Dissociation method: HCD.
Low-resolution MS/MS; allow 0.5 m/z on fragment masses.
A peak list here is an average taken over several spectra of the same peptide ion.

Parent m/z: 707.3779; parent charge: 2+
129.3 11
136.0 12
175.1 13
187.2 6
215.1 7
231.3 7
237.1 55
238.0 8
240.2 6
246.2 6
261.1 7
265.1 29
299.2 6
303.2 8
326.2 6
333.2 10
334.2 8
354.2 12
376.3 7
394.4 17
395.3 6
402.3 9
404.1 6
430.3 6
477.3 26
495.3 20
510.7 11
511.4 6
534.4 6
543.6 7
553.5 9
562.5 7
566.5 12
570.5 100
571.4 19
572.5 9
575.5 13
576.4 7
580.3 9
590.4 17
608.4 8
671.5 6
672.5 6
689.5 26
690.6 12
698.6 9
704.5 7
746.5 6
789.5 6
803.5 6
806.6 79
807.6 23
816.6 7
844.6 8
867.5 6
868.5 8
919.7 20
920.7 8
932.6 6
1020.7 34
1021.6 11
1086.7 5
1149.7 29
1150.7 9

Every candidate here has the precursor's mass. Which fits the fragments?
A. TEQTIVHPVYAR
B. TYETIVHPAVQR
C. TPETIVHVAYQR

TYETIVHPAVQR, option B. Per candidate, the matched b and y ions number 5 for A, 17 for B and 5 for C.

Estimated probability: 99%
Peaks accounted for: 175.1 -> y1; 237.1 -> a2; 265.1 -> b2; 303.2 -> y2; 354.2 -> y6²⁺; 376.3 -> b3-H2O; 394.4 -> b3; 395.3 -> b3 isotope; 402.3 -> y3; 477.3 -> b4-H2O; 495.3 -> b4; 566.5 -> y10-H2O²⁺; 570.5 -> y5; 571.4 -> y5 isotope; 575.5 -> y10²⁺; 580.3 -> a5; 590.4 -> b5-H2O; 608.4 -> b5; 689.5 -> b6-H2O or y6-H2O; 698.6 -> precursor-H2O²⁺; 789.5 -> y7-NH3; 806.6 -> y7; 807.6 -> y7 isotope; 844.6 -> b7; 919.7 -> y8; 920.7 -> y8 isotope; 1020.7 -> y9; 1021.6 -> y9 isotope; 1149.7 -> y10; 1150.7 -> y10 isotope